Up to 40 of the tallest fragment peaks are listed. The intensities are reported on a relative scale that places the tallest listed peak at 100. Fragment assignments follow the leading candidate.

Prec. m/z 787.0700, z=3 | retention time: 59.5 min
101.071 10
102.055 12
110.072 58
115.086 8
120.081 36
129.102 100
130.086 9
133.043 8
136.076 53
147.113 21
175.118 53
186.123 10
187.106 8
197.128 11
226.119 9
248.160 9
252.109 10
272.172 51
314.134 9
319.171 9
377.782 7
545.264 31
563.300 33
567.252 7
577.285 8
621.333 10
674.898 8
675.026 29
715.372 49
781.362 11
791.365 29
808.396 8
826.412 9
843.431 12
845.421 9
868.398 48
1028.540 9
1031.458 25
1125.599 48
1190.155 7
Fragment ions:
* 175.118 = y1 +R
* 319.171 = y3 +SG
* 545.264 = y5 +PE
* 715.372 = y7 +GL
* 843.431 = y8 +Q
* 1028.540 = y10 +GK
* 1125.599 = y11 +P
* 563.300 = y11^2+
* 808.396 = b7
* 826.412 = y8-17
* 791.365 = b7-17
* 101.071 = a1
* 186.123 = int GK
* 252.109 = int HN
* 314.134 = int PSE
* 102.055 = Imm-E
* 110.072 = Imm-H
Proposed peptide: QLHNSLDPSELPGKQGLPESGR 0.90
Mods: none | Mass error: -2.0 ppm | Bond coverage: 8 of 21 | Protein's organism: Homo sapiens

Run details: The sample was taken from Homo sapiens. Sample details: strain: primary human umbilical vein endothelial cells (HUVEC); material: cells; extract: nuclear protein fraction; treatment: untreated control; method: Q Exactive, data-dependent label-free. Proteins were proteolysed with trypsin. Fragmentation: HCD.